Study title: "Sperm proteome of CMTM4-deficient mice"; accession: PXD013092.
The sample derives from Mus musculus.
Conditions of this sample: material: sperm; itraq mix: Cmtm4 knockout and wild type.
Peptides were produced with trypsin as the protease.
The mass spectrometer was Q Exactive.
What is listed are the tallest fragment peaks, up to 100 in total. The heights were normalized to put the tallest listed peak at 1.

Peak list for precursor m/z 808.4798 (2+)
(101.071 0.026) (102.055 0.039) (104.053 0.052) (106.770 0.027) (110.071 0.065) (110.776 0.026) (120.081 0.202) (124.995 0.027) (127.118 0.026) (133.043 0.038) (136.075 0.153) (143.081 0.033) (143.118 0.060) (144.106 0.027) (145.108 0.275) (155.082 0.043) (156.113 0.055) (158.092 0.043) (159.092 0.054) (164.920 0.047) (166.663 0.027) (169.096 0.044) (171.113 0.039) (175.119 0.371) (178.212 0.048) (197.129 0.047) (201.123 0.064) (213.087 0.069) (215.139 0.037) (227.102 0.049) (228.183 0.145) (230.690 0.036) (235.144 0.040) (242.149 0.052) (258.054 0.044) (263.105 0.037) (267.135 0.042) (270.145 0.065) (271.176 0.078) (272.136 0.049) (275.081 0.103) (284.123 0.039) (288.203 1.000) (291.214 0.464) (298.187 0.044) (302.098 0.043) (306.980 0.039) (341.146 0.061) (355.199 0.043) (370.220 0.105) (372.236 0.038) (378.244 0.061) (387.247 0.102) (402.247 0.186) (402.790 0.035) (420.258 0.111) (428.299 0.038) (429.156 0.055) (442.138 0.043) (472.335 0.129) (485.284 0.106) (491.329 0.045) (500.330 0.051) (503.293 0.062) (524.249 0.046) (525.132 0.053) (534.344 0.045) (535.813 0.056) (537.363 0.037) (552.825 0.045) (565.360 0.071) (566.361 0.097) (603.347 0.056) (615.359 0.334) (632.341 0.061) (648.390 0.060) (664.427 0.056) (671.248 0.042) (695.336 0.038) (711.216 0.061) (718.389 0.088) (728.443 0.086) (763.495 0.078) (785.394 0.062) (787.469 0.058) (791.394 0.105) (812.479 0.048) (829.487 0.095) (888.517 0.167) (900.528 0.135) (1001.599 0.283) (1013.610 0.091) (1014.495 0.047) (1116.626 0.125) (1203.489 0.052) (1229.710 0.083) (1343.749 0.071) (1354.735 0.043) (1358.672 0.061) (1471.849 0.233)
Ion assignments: 145.108 -> tag ion | 158.092 -> y_1-NH3 | 175.119 -> y_1 | 271.176 -> y_2-NH3 | 288.203 -> y_2 | 370.220 -> b_2-NH3 | 387.247 -> b_2 | 472.335 -> a_3 | 500.330 -> b_3 | 603.347 -> y_5 | 615.359 -> b_4 | 728.443 -> b_5 | 787.469 -> y_7 | 829.487 -> b_6 | 888.517 -> y_8 | 900.528 -> b_7 | 1001.599 -> y_9 | 1013.610 -> b_8 | 1116.626 -> y_10 | 1229.710 -> y_11 | 1343.749 -> y_12
Putative peptide: K[iTRAQ4plex]NIDLTAIISDLR
Posterior probability: 75%
Alternative assignments: [iTRAQ4plex]-KNIDLTAIISDLR (25%)
From protein: Outer dense fiber protein 2 (Odf2, A3KGV1)
Species: Mus musculus